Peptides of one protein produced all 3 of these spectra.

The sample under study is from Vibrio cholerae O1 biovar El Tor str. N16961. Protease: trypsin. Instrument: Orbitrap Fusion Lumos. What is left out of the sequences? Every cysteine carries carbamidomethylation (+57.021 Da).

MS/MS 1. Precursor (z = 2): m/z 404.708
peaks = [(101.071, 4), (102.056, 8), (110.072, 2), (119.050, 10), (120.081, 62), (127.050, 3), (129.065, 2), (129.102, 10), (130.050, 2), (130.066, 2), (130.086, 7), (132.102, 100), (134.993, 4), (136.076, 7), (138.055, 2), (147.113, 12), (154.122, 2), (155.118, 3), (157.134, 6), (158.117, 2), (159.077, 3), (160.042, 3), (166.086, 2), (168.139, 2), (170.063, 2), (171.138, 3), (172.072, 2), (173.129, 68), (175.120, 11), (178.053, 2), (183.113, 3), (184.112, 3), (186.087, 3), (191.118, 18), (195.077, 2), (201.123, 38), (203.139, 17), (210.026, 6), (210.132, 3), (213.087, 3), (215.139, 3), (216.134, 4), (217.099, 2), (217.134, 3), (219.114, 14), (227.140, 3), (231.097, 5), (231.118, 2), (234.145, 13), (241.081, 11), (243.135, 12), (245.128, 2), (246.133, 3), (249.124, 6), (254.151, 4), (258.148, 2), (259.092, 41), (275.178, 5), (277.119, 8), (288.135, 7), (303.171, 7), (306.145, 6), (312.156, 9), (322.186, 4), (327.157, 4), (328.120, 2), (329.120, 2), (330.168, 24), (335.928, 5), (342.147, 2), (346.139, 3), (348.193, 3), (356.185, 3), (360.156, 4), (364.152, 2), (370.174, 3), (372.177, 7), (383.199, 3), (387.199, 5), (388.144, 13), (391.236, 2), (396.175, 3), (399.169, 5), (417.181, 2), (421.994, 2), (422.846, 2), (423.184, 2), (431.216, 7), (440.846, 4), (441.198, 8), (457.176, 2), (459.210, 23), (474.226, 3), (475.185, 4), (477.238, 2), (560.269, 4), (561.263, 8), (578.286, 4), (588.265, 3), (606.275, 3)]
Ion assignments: 102.06: imm(E), 120.08: imm(F), 132.10: y1, 173.13: a2, 183.11: b2-H2O, 191.12: internal-FA-CO, 201.12: b2, 203.14: y2, 215.14: internal-LE-CO, 219.11: internal-FA, 231.10: internal-EE-CO, 241.08: internal-EE-H2O, 243.14: internal-LE, 249.12: internal-EF-CO, 259.09: internal-EE, 277.12: internal-EF, 312.16: b3-H2O, 330.17: b3, 372.18: internal-LEE, 431.22: a4, 441.20: b4-H2O, 459.21: b4, 578.29: a5, 588.27: b5-H2O, 606.28: b5
Interpretation: SLEEFAL - highly likely

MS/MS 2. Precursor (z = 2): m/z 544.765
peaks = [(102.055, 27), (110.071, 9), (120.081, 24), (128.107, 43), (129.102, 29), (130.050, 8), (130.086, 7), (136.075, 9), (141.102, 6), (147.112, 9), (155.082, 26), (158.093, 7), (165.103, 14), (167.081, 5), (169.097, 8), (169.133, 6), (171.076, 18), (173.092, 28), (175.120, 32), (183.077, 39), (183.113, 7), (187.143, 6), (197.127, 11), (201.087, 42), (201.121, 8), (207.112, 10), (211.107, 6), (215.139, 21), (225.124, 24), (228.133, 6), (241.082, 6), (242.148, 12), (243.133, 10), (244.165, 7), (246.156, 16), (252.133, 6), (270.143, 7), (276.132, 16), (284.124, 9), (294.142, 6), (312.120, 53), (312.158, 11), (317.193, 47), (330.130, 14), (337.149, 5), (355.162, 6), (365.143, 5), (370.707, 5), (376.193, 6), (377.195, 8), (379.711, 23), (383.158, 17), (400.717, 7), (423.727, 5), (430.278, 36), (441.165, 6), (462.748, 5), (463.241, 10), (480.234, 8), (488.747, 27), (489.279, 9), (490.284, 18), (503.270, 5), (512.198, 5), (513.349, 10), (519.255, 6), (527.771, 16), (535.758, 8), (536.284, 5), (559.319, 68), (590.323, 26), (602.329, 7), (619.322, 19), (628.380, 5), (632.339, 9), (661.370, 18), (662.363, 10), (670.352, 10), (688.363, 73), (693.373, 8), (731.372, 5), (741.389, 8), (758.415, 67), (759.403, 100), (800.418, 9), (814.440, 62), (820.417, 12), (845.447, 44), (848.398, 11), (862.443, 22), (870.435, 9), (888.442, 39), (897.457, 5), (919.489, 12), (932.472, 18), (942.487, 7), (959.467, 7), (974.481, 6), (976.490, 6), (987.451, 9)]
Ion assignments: 102.06: a1, 158.09: y1-NH3, 173.09: a2, 175.12: y1, 183.08: b2-H2O, 201.09: b2, 215.14: internal-EI-CO, 225.12: internal-EI-H2O, 243.13: internal-EI, 246.16: y2, 312.12: b3-H2O, 317.19: y3, 330.13: b3, 383.16: b4-H2O, 430.28: y4, 512.20: b5-H2O, 535.76: precursor-H2O(2+), 559.32: y5, 670.35: y6-H2O, 688.36: y6, 741.39: y7-H2O, 759.40: y7, 870.44: y8-H2O, 888.44: y8
Interpretation: EAEAEEIAAR - almost certain
Looks chimeric with: LNDKEIAMR, 2+, precursor 545.29. Ions: 228.13: b2, 377.20: y3, 490.28: y4, 619.32: y5, 862.44: y7, 976.49: y8

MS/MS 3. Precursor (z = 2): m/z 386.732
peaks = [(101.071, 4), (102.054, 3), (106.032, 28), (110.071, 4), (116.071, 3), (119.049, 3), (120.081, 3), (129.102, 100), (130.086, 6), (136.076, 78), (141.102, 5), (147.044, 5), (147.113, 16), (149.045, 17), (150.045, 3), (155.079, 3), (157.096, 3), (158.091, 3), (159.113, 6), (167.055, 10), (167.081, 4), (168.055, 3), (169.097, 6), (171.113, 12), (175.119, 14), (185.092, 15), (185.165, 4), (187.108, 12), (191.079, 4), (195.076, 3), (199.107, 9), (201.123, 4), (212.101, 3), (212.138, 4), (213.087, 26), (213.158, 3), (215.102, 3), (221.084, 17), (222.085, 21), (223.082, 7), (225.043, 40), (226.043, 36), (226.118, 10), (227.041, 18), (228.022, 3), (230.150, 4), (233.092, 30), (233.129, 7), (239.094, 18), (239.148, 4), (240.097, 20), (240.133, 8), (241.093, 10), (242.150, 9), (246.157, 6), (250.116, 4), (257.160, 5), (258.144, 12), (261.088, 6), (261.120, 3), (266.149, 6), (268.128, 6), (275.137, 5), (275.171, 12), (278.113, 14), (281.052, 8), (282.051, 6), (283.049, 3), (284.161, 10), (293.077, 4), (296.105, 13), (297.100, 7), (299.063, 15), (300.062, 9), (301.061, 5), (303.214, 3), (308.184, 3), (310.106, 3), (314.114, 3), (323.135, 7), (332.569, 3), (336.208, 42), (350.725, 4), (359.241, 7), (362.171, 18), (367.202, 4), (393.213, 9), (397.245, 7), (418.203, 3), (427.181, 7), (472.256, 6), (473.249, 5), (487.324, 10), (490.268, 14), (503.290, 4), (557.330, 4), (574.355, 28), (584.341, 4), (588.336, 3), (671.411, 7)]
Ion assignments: 101.07: imm(Q), 129.10: y1-H2O, 130.09: y1-NH3, 147.11: y1, 171.11: a2, 199.11: b2, 257.16: y2-H2O, 258.14: a3, 268.13: b3-H2O, 275.17: y2, 336.21: y6(2+), 487.32: y4, 557.33: y5-NH3, 574.36: y5, 671.41: y6
Interpretation: TPSVIQK - almost certain

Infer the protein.
DNA-binding protein (VC_1130, Q9KSX6).

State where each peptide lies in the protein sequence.
EAEAEEIAAR (44-53), TPSVIQK (118-124), SLEEFAL (131-137).

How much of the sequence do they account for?
Coverage 18% (24/137 residues).